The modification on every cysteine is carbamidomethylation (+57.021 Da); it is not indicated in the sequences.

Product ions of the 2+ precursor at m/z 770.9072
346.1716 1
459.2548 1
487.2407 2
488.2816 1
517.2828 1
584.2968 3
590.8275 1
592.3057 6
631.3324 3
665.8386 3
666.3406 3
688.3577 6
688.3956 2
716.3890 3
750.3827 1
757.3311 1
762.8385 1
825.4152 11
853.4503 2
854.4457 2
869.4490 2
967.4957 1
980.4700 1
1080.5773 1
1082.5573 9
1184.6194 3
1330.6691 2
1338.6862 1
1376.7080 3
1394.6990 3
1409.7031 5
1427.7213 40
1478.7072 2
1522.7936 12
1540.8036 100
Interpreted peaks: 631.3324 y6, 688.3577 y7 +G, 825.4152 y8 +H, 1082.5573 y11 +GSI, 592.3057 y12^2 +T, 1330.6691 y13 +F, 665.8386 y13^2, 1427.7213 y14 +P, 459.2548 b4, 716.3890 b7 +GSI, 853.4503 b8 +H, 967.4957 b10 +GG, 1080.5773 b11 +L, 1394.6990 b14 +QEG, 1409.7031 y14-18, 688.3956 a7, 1540.8036 precursor, 346.1716 int PFT, 666.3406 y13^2 M+1
Likeliest peptide: LPFTGSIHGGLQEGK
Est. probability: 0.99
Modifications: none
Chemical formula: C69H109N19O21
Monoisotopic mass: 1539.8045 Da
Error: -3.0 ppm
Bond coverage: 10 of 14
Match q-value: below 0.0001
Neutral mass: 1539.800 Da

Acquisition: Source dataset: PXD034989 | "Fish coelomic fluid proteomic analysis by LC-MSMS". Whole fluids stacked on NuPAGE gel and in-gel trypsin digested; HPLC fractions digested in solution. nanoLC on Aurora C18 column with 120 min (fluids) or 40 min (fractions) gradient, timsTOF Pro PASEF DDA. Proteolysis: trypsin. MS instrument: timsTOF Pro.